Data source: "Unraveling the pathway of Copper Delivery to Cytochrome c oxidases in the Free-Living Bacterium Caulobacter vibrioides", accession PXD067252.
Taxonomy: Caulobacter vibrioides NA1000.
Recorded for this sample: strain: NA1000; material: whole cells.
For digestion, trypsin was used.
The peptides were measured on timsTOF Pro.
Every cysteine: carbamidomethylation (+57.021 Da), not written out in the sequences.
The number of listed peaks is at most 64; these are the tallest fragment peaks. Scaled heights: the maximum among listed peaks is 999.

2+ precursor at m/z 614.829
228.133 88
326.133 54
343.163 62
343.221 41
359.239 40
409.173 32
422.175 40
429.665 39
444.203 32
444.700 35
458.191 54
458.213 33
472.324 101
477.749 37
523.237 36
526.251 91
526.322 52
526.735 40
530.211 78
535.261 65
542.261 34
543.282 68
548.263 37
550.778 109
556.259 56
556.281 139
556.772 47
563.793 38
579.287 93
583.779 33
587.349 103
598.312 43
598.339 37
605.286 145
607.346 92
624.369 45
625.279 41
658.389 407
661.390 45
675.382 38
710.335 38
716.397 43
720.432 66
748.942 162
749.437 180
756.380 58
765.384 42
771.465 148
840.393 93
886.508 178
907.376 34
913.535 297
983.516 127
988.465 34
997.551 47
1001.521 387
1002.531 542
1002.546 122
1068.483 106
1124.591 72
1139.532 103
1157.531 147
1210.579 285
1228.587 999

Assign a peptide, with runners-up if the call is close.
NIDDLADIALR (prob. 99%)

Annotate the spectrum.
y3 359.24; y4 472.32; y5 587.35; y6 658.39; y7 771.47; y8 886.51; y9 1001.52; b2 228.13; b3 343.16; b4 458.19; y9-18 983.52; b3-17 326.13; b6-17 625.28

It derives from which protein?
L-lactate dehydrogenase (lldD, B8H3Q5), residues 38 to 48.

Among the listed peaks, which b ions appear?
b2, b3 and b4.

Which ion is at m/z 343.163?
m/z 343.163 is assigned as b3, that is, the first 3 residues (NID), charge 1+.